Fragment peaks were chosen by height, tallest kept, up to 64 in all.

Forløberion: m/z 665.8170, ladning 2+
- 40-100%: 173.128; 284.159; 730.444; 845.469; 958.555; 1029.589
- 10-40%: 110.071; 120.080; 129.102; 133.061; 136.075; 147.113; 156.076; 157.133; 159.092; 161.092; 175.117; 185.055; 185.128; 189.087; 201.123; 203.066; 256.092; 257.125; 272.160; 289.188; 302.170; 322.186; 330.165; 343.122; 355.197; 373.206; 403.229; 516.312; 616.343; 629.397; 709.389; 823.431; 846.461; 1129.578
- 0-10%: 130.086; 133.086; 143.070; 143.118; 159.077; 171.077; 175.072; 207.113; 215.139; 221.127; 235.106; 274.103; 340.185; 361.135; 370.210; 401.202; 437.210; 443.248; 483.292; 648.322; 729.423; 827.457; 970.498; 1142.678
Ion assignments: 156.076 [y1 +H]; 257.125 [y2 +T]; 370.210 [y3 +L]; 483.292 [y4 +L]; 709.389 [y6 +PE]; 355.197 [y6++]; 823.431 [y7 +N]; 970.498 [y8 +F]; 203.066 [b2 +DS]; 274.103 [b3 +A]; 361.135 [b4 +S]; 185.055 [b2-H2O]; 256.092 [b3-H2O]; 343.122 [b4-H2O]; 175.072 [a2]; 340.185 [int. PEL]; 110.071 [imm. H]; 120.080 [imm. F]
Assignment: DSASFNPELLTH
Probability: 99%
Elemental formula: C58H87N15O21
Calculated monoisotopic mass: 1329.6201 Da
Mass error: -0.5 ppm
Explained intensity: 22%
Bond coverage: 9 of 11
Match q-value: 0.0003
Protein match: Peroxisomal acyl-coenzyme A oxidase 1 (ACOX1, Q15067)
Observed mass: 1329.619 Da
Specificity: one end was not made by the enzyme

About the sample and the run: Material from Homo sapiens was analysed. Protein cleavage by trypsin. Spectra were acquired by HCD fragmentation; the instrument was Orbitrap Exploris 480.